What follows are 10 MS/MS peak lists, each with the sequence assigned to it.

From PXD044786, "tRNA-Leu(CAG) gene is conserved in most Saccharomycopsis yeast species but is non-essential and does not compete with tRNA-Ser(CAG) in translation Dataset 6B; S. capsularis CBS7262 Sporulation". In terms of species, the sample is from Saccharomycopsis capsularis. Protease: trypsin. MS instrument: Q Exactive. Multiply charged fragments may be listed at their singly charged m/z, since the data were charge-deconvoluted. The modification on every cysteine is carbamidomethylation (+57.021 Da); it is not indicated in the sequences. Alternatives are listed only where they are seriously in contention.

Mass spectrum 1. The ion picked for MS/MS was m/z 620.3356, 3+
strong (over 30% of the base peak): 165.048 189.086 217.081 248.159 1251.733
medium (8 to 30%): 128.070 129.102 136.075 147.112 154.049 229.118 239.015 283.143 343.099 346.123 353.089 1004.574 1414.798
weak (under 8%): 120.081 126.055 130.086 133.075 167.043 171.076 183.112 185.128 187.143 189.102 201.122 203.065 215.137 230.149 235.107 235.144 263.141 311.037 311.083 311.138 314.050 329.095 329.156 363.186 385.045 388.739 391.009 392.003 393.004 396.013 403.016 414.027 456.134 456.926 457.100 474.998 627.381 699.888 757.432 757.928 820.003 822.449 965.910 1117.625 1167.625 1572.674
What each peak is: 147.112 (y1 +K), 248.159 (y2 +T), 363.186 (y3 +D), 1251.733 (y12), 1414.798 (y13 +Y), 757.432 (y14^2 +V), 217.081 (b2 +SE), 346.123 (b3 +E), 129.102 (y1-18), 130.086 (y1-17), 230.149 (y2-18), 189.086 (a2), 185.128 (int LA), 201.122 (int EV-28), 229.118 (int EV), 136.075 (immonium Y), 757.928 (y14^2+i)
Potential peptides:
1) SEEVYPGRPLAIALDTK | highly likely, 90%
Mods: none | Bonds covered: 7 of 16 | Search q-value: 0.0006 | Residues the ladder does not order: S1-E2, P6-L14

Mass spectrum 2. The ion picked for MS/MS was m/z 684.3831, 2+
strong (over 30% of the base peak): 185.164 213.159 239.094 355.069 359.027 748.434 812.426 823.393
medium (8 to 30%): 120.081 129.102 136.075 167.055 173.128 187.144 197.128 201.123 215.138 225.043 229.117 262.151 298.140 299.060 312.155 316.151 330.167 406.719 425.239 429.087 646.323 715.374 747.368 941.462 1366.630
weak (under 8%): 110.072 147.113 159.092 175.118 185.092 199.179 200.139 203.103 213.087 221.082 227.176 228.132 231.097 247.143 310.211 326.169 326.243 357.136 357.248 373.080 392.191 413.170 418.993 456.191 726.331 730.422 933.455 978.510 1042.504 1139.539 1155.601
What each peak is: 147.113 (y1 +K), 357.248 (y3 +PL), 715.374 (y6 +PM[+15.9949]N), 812.426 (y7 +P), 406.719 (y7^2), 941.462 (y8 +E), 1042.504 (y9 +T), 1155.601 (y10 +L), 213.159 (b2 +VL), 326.243 (b3 +L), 129.102 (y1-18), 748.434 (y7-64), 185.164 (a2), 456.191 (int PPM[+15.9949]N)
Potential peptides:
1) VLLTEPPM[+15.9949]NPLK | almost certain, 99%
Mods: oxidation on M8 | Bonds covered: 7 of 11 | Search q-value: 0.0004 | Residues the ladder does not order: V1-L2, P7-N9, P10-L11

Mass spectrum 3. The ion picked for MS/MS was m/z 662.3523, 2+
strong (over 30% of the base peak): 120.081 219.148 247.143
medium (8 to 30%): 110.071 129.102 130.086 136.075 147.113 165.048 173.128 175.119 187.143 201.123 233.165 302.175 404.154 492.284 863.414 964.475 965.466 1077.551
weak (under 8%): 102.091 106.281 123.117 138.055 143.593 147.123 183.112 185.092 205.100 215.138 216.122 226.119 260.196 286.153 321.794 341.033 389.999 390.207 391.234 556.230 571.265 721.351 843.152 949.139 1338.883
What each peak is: 147.113 (y1 +K), 260.196 (y2 +L), 391.234 (y3 +M), 492.284 (y4 +T), 964.475 (y9), 1077.551 (y10 +I), 247.143 (b2 +VF), 129.102 (y1-18), 130.086 (y1-17), 219.148 (a2), 187.143 (int IT-28), 215.138 (int IT), 120.081 (immonium F)
Potential peptides:
1) VFITNDAATMLK | almost certain, 99%
Mods: none | Bonds covered: 6 of 11 | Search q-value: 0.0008 | Residues the ladder does not order: V1-F2, T4-A8

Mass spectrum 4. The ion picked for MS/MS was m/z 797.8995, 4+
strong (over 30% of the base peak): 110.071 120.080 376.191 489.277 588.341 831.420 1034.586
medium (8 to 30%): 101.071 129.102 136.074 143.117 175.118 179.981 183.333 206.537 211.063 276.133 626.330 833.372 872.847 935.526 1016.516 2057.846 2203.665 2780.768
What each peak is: 175.118 (y1 +R), 376.191 (y3 +SN), 489.277 (y4 +I), 588.341 (y5 +V), 831.420 (y7 +NE), 1016.516 (y9 +NA), 626.330 (b5), 935.526 (b8 +PLV), 1034.586 (b9 +V), 276.133 (int FQ), 101.071 (immonium Q), 110.071 (immonium H), 120.080 (immonium F)
Potential peptides:
1) LIDHFPLVVFQTGSGTQSNMNANEVISNR | highly likely, 90%
Mods: none | Bonds covered: 9 of 28 | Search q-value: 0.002 | Residues the ladder does not order: L1-F5, P6-V8, F10-M20, N21-A22, N23-E24, S27-N28

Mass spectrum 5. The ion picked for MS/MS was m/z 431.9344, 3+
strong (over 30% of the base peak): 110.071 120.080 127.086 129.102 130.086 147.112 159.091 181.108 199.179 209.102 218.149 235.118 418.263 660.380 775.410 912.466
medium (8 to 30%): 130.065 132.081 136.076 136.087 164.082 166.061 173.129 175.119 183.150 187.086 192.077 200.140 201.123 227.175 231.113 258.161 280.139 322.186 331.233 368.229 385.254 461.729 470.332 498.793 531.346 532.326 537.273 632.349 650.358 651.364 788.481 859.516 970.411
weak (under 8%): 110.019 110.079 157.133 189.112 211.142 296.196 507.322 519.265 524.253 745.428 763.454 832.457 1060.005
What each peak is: 147.112 (y1 +K), 218.149 (y2 +A), 331.233 (y3 +L), 418.263 (y4 +S), 531.346 (y5 +L), 788.481 (y8 +GSL), 859.516 (y9 +A), 498.793 (y10^2 +H), 227.175 (b2 +LI), 650.358 (b7), 129.102 (y1-18), 130.086 (y1-17), 200.140 (y2-18), 201.123 (y2-17), 632.349 (b7-18), 745.428 (b8-18), 199.179 (a2), 280.139 (int AHA), 322.186 (int IAH), 110.071 (immonium H)
Potential peptides:
1) LIAHAGSLLSLAK | almost certain, 99%
Mods: none | Bonds covered: 10 of 12 | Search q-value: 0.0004 | Residues the ladder does not order: G6-S7

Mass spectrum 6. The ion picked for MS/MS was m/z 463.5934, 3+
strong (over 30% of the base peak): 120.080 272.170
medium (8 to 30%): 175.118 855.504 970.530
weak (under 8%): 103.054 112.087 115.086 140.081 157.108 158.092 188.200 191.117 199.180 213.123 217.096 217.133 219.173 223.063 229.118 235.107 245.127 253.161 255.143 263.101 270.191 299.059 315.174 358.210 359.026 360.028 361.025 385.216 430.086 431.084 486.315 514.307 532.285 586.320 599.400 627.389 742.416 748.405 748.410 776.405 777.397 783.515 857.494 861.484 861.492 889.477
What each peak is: 175.118 (y1 +R), 272.170 (y2 +P), 263.101 (b2 +FD), 532.285 (b4 +LR), 315.174 (b5^2 +P), 776.405 (b6 +F), 157.108 (y1-18), 158.092 (y1-17), 255.143 (y2-17), 742.416 (y6-18), 235.107 (a2), 748.410 (a6), 217.133 (int PF-28), 229.118 (int DL), 245.127 (int PF), 270.191 (int LR), 358.210 (int PFL), 385.216 (int DLR), 586.320 (int PFLID), 112.087 (immonium R-17), 120.080 (immonium F)
Potential peptides:
1) FDLRPFLIDPR | almost certain, 99%
Mods: none | Bonds covered: 6 of 10 | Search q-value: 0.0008 | Residues the ladder does not order: F1-D2, L3-R4, L7-D9

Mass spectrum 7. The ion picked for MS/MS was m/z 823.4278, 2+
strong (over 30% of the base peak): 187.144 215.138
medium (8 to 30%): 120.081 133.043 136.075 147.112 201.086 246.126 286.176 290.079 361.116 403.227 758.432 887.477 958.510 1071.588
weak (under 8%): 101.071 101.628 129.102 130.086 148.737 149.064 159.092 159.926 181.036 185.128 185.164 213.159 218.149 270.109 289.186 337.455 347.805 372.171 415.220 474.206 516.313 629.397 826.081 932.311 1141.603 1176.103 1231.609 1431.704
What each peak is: 147.112 (y1 +K), 218.149 (y2 +A), 289.186 (y3 +A), 403.227 (y4 +N), 516.313 (y5 +I), 629.397 (y6 +L), 758.432 (y7 +E), 887.477 (y8 +E), 958.510 (y9 +A), 1071.588 (y10 +L), 1431.704 (y13 +AEC), 215.138 (b2 +TI), 286.176 (b3 +A), 415.220 (b4 +E), 129.102 (y1-18), 130.086 (y1-17), 187.144 (a2), 185.128 (int IA), 201.086 (int AE), 290.079 (int EC), 361.116 (int AEC), 133.043 (immonium C(cam))
Potential peptides:
1) TIAECLAEELINAAK | almost certain, 99%
Mods: only the fixed ones | Bonds covered: 13 of 14 | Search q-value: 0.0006 | Residues the ladder does not order: T1-I2

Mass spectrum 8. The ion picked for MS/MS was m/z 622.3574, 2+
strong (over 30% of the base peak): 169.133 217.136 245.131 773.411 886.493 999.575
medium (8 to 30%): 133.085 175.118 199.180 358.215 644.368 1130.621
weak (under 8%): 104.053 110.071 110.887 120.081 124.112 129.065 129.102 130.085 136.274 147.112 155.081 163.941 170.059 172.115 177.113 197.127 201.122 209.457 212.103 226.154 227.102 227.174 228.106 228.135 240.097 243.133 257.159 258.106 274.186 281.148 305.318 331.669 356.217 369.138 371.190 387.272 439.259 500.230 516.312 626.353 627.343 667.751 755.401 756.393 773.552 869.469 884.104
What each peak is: 175.118 (y1 +R), 274.186 (y2 +V), 387.272 (y3 +L), 516.312 (y4 +E), 644.368 (y5 +Q), 773.411 (y6 +E), 886.493 (y7 +L), 999.575 (y8 +I), 1130.621 (y9 +M), 245.131 (b2 +IM), 358.215 (b3 +I), 257.159 (y2-17), 626.353 (y5-18), 627.343 (y5-17), 755.401 (y6-18), 756.393 (y6-17), 869.469 (y7-17), 217.136 (a2), 199.180 (int IL-28), 227.174 (int IL), 240.097 (int EQ-18), 243.133 (int LE), 258.106 (int EQ), 356.217 (int ILE), 371.190 (int LEQ), 500.230 (int LEQE), 104.053 (immonium M)
Potential peptides:
1) IMILEQELVR | almost certain, 99%
Mods: none | Bonds covered: 9 of 9 | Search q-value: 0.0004 | Residues the ladder does not order: none

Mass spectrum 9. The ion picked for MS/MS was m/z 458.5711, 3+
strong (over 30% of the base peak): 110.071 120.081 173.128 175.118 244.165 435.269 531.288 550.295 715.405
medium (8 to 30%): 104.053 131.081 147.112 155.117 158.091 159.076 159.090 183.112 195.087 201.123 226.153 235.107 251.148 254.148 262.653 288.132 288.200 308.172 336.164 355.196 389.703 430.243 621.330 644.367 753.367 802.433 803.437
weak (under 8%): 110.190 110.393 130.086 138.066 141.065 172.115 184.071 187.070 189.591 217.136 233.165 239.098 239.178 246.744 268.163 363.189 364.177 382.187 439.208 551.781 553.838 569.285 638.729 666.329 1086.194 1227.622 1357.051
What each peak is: 175.118 (y1 +R), 288.200 (y2 +L), 435.269 (y3 +F), 550.295 (y4 +D), 621.330 (y5 +A), 382.187 (b3 +MLH), 439.208 (b4 +G), 666.329 (b7 +IGG), 753.367 (b8 +S), 158.091 (y1-17), 364.177 (b3-18), 217.136 (a2), 131.081 (int SA-28), 141.065 (int SA-18), 159.076 (int SA), 187.070 (int AD), 195.087 (int HG), 251.148 (int LH), 104.053 (immonium M), 110.071 (immonium H), 120.081 (immonium F)
Potential peptides:
1) MLHGIGGSADFLR | almost certain, 99%
Mods: none | Bonds covered: 8 of 12 | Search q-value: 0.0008 | Residues the ladder does not order: M1-H3, I5-G7

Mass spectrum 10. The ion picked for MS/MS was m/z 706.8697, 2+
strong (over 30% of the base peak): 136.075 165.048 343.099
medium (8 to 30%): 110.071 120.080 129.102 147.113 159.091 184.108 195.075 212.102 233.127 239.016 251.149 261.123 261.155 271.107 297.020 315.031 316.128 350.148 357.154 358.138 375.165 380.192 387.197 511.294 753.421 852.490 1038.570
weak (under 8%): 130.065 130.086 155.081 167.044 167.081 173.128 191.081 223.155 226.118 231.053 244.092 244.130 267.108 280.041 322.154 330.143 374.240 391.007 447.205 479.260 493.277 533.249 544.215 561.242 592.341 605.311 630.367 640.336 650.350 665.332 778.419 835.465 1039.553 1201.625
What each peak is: 147.113 (y1 +K), 261.155 (y2 +N), 374.240 (y3 +I), 511.294 (y4 +H), 640.336 (y5 +E), 753.421 (y6 +L), 852.490 (y7 +V), 1038.570 (y8 +W), 1201.625 (y9 +Y), 212.102 (b2 +NP), 375.165 (b3 +Y), 561.242 (b4 +W), 129.102 (y1-18), 130.086 (y1-17), 244.130 (y2-17), 835.465 (y7-17), 195.075 (b2-17), 357.154 (b3-18), 358.138 (b3-17), 544.215 (b4-17), 184.108 (a2), 533.249 (a4), 223.155 (int HI-28), 233.127 (int PY-28), 251.149 (int HI), 261.123 (int PY), 267.108 (int EH), 322.154 (int YW-28), 350.148 (int YW), 380.192 (int LEH), 479.260 (int VLEH), 493.277 (int LEHI), 110.071 (immonium H), 136.075 (immonium Y), 159.091 (immonium W)
Potential peptides:
1) NPYWVLEHINK | almost certain, 99%
Mods: none | Bonds covered: 9 of 10 | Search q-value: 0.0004 | Residues the ladder does not order: N1-P2